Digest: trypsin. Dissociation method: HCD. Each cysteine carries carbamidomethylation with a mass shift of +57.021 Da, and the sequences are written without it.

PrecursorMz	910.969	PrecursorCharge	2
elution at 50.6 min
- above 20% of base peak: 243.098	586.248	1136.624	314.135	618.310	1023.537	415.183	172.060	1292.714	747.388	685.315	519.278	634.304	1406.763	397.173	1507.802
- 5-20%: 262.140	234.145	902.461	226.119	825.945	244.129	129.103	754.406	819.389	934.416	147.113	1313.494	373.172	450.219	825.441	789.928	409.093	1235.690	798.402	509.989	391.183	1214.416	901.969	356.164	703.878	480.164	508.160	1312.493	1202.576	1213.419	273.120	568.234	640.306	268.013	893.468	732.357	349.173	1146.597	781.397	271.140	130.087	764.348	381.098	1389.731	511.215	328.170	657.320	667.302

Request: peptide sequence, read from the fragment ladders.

The precursor m/z of 910.969 at charge 2+ translates to a neutral mass of 1819.923 Da.

Series: y; read from: C-terminus; start: water plus a proton (19.018):
y1 147.113: +128.095 = K
y2 262.140: +115.027 = D
y3 391.183: +129.043 = E
y4 519.278: +128.095 = K
y5 634.304: +115.026 = D
y6 747.388: +113.084 = L/I
y8 1023.537: +276.149 = a mass that would fit L/I + Y
y9 1136.624: +113.087 = L/I
y10 1235.690: +99.066 = V
y11 1292.714: +57.024 = G
y12 1406.763: +114.049 = N
y13 1507.802: +101.039 = T
Delta mass, final y ion to intact peptide (MH+): 313.13 = residues not identified by this step

With a proton (1.007) as the starting point, the b ladder from the N-terminus reads:
b? 172.060: +171.053 = a mass that would fit G + N
b? 243.098: +71.038 = A
b? 314.135: +71.037 = A
b? 415.183: +101.048 = T
b? 586.248: +171.065 = a mass that would fit G + N
b? 685.315: +99.067 = V
b? 798.402: +113.087 = L/I

These singly charged ions give only part of the sequence: [gap 171.053]AATNGVL[gap 276.149]LDKEDK. Mass does not tell L from I, so L stands for either.

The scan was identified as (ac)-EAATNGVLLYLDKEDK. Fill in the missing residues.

Gap 171.053 -> (ac)-E (171.053)
Gap 276.149 -> LY (276.147)
The whole peptide comes to 1819.920 Da, against 1819.923 measured.

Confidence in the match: confident
Ion assignments: 129.103 y1-H2O+; 130.087 y1-NH3+; 147.113 y1+; 172.060 b1+; 243.098 b2+; 244.129 y2-H2O+; 262.140 y2+; 271.140 int. NGV; 273.120 int. TNG; 314.135 b3+; 373.172 y3-H2O+; 391.183 y3+; 397.173 b4-H2O+; 415.183 b4+; 511.215 b5-H2O+; 519.278 y4+; 568.234 b6-H2O+; 586.248 b6+; 634.304 y5+; 657.320 a7+; 667.302 b7-H2O+; 685.315 b7+; 703.878 y12++; 747.388 y6+; 754.406 y13++; 789.928 y14++; 798.402 b8+; 825.441 y15++; 825.945 y15++ isotope; 893.468 b9-H2O+; 901.969 parent-H2O++; 902.461 parent-NH3++; 1023.537 y8+; 1136.624 y9+; 1235.690 y10+; 1292.714 y11+; 1389.731 y12-NH3+; 1406.763 y12+; 1507.802 y13+